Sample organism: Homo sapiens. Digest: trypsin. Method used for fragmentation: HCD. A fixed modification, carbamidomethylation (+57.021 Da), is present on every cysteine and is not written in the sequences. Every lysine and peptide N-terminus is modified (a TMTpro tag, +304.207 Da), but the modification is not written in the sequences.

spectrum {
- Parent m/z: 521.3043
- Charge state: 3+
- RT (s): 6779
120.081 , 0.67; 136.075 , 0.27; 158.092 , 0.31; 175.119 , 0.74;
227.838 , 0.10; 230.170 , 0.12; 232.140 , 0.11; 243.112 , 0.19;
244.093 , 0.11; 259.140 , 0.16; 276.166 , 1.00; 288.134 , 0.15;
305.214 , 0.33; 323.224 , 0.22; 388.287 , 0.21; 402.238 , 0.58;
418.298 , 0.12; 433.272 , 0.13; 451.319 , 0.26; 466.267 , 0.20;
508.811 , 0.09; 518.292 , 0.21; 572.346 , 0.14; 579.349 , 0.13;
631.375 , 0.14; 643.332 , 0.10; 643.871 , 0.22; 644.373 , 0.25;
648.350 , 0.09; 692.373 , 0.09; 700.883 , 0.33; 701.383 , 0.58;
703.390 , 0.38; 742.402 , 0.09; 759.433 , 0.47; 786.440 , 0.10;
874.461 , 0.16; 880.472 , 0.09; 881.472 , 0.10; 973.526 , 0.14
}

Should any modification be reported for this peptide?
No modification to report.

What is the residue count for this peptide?
It contains 10 residues.

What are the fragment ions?
y1 +R	175.119
y2 +T	276.166
y4 +LE	518.292
y5 +I	631.375
y6 +Q	759.433
y7 +D	874.461
y8 +V	973.526
b1 +Q	433.272
b4(2+) +RVD	402.238
b5(2+) +Q	466.267
b7(2+) +IL	579.349
b8(2+) +E	643.871
y1-NH3	158.092
y2-NH3	259.140
y6-NH3	742.402
b2-NH3	572.346
b4-NH3	786.440
int DQ	244.093
cleaved tag	305.214
b8(2+) 13C	644.373

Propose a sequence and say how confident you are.
QRVDQILETR - 99%

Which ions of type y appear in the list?
y1, y2, y4, y5, y6, y7 and y8.

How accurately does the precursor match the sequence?
By calculation the m/z is 521.3042, which means an error of +0.1 ppm.